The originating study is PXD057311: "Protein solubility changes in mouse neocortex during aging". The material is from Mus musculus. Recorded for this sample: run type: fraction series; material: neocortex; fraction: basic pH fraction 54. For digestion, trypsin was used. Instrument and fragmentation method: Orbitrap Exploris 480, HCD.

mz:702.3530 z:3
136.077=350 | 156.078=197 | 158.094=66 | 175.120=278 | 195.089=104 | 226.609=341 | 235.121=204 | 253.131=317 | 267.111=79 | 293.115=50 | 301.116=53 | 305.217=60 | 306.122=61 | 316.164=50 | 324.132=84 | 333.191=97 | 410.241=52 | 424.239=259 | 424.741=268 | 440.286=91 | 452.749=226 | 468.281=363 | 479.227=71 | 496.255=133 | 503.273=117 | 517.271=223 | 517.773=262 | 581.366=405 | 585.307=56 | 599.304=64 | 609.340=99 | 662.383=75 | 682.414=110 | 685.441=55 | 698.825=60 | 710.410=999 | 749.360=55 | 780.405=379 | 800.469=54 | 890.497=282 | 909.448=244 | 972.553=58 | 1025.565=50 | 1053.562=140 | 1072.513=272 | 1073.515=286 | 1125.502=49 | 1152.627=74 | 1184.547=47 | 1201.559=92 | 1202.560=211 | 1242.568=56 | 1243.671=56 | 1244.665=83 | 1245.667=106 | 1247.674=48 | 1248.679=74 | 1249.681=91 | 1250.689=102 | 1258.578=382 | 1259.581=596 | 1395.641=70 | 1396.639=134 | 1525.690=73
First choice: [+304.2071]-YLEHGEYEGNLYGTR
Est. probability: 99%
Modified residues: a TMTpro tag on the N-terminus; Formula: C88[13C]7H138N22[15N]2O30; Mass error: +8.8 ppm; Explained intensity: 62%; From protein: MAGUK p55 subfamily member 2 (Mpp2, Q9WV34); Protein's organism: Mus musculus; Residues the ladder does not order: G9-N10, G13-T14
Matched peaks: 175.120: y_1; 333.191: y_3; 496.255: y_4; 609.340: y_5; 780.405: y_7; 909.448: y_8; 1072.513: y_9; 1201.559: y_10; 1258.578: y_11; 1395.641: y_12; 468.281: b_1; 581.366: b_2; 710.410: b_3; 424.239: b_4++; 452.749: b_5++; 517.271: b_6++; 158.094: y_1-NH3; 316.164: y_3-NH3; 479.227: y_4-NH3; 440.286: a_1; 682.414: a_3; 195.089: int. HG; 267.111: int. EH; 293.115: int. EY; 301.116: int. EGN; 306.122: int. EHG-H2O; 324.132: int. EHG; 136.077: immonium Y; 305.217: cleaved tag; 424.741: b_4++ 13C; 517.773: b_6++ 13C; 1073.515: y_9 13C